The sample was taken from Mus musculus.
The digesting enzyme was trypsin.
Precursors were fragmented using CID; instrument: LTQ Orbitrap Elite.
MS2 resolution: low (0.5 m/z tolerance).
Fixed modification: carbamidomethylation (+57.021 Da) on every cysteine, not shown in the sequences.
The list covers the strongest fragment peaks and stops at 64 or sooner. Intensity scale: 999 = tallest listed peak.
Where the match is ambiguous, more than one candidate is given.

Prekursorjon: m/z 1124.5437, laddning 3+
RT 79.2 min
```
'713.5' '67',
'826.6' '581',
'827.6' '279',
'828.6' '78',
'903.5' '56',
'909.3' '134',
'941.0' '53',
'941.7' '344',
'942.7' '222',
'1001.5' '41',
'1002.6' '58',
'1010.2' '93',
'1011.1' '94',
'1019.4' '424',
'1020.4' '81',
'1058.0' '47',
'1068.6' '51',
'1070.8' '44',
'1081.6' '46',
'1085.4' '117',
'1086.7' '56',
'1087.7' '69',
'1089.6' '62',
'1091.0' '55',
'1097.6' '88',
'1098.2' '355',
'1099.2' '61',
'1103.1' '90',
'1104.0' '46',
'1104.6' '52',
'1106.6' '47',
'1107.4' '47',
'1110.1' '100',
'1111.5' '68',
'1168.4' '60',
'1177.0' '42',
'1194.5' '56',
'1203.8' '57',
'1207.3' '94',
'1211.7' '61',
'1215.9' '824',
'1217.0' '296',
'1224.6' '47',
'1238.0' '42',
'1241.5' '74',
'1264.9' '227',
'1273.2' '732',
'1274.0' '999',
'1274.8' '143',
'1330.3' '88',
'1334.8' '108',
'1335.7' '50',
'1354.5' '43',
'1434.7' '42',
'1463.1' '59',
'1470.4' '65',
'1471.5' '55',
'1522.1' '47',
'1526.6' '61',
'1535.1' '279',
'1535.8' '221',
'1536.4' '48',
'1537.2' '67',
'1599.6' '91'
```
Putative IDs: {"IGIFSEN(deam)EEVTDRAYTGREFDDLPLAEQR": "55%", "IGIFSENEEVTDRAYTGREFDDLPLAEQR isolated at M+1": "15%", "IGIFSENEEVTDRAYTGREFDDLPLAEQ(deam)R": "5%", "anything else": "25%"}
Neutral mass: 3370.609 Da
Interpreted peaks, taking the likeliest candidate:
mz,ion
713.5,y_6
826.6,y_7
827.6,y_7 M+1
909.3,y_23^3
941.0,y_16^2
941.7,y_8
1010.2,y_17-H2O^2
1019.4,y_17^2
1085.4,b_19^2
1207.3,b_21-H2O^2
1215.9,b_21^2
1274.0,b_22^2
1330.3,b_23^2
1535.1,b_27^2
1599.6,b_28^2